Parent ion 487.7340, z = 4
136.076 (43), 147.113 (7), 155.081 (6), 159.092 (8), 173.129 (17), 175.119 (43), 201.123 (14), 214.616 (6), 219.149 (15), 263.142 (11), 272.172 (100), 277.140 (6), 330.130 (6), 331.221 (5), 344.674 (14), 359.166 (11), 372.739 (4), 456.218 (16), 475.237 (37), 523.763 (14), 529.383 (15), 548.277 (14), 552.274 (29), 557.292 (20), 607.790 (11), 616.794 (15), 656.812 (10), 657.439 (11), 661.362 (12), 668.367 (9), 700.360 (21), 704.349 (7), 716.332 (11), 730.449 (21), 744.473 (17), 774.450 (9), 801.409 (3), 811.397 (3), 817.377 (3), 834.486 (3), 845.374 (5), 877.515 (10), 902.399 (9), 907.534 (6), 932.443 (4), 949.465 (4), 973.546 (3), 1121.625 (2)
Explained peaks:
175.119,y1 +R
331.221,y2 +R
949.465,y8
475.237,y8²⁺
523.763,y9²⁺ +P
552.274,y10²⁺ +G
616.794,y11²⁺ +E
359.166,b3 +SDR
456.218,b4 +P
277.140,b5²⁺ +P
716.332,b6 +Y
845.374,b7 +E
902.399,b8 +G
704.349,y6-NH3
932.443,y8-NH3
607.790,y11-H2O²⁺
155.081,internal GP
136.076,Imm-Y
Possible identities:
1. SDRPPYEGPPMFGGERR [0.99]
Chemical formula: C84H126N26O26S | Calculated mass: 1946.9057 Da | Error: +0.6 ppm | Intensity explained: 41% | Bond coverage: 9 of 16 | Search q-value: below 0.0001 | From protein: YLP motif-containing protein 1 (Ylpm1, Q9R0I7) | Species: Mus musculus | Measured neutral mass: 1946.907 Da
Apparently also in the isolation window: KDVDVYSQILRK/3 at m/z 488.61, with y1 147.113, y4 529.383, b5 557.292, y5 657.439, y6 744.473, y7 907.534, y9 1121.625

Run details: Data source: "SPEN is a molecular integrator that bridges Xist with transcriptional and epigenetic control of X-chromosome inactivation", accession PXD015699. The specimen is from Mus musculus. The sample: material: nuclear extract; extract: GFP-trap immunoprecipitate. The sample was digested using trypsin. For these measurements the instrument was Q Exactive HF-X and fragmentation was done by HCD.